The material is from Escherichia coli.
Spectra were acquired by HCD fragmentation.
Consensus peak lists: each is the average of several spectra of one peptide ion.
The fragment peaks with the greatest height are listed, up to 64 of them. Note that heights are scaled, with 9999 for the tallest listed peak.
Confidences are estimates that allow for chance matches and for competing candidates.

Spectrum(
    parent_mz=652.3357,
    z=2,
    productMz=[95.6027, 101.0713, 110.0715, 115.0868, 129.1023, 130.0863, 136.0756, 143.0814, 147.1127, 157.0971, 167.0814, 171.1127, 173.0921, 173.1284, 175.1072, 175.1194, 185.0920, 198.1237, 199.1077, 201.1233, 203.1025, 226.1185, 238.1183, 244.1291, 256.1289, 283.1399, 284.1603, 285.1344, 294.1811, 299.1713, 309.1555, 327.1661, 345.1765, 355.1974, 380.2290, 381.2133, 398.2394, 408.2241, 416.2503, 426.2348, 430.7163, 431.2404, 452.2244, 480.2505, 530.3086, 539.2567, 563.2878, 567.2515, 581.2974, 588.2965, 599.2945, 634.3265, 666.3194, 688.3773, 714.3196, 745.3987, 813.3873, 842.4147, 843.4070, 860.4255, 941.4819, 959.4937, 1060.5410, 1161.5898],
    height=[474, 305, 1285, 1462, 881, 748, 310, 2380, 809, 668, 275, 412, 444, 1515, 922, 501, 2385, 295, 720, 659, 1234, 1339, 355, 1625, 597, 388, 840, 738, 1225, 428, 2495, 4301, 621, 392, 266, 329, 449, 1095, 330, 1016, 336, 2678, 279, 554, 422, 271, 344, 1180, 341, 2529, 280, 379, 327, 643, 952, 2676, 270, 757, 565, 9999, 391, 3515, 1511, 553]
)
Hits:
1. AATTVN(deam)GGTVHFK, very strong, 99%
Modified residues: deamidation on N6 | Matched intensity: 73% | Protein's organism: Escherichia coli
Fragment ions: y8 860.4255, b4-H2O 327.1661, y9 959.4937, y3 431.2404, y7 745.3987, internal TT-H2O 185.0920, b2 143.0814, b3 244.1291, internal TV-CO 173.1284, y10 1060.5410, a2 115.0868, b3-H2O 226.1185, Imm-H 110.0715, internal TT 203.1025, y2 294.1811, b5-H2O 426.2348, internal TT-CO 175.1072, y1-H2O 129.1023, y1 147.1127, y8-H2O 842.4147, y1-NH3 130.0863, internal HF 285.1344, internal TV 201.1233, y6 688.3773, b4 345.1765, y8-NH3 843.4070, y9^2 480.2505, y11 1161.5898, internal AT 173.0921, y4 530.3086, y9-H2O 941.4819, y11^2 581.2974, y8^2 430.7163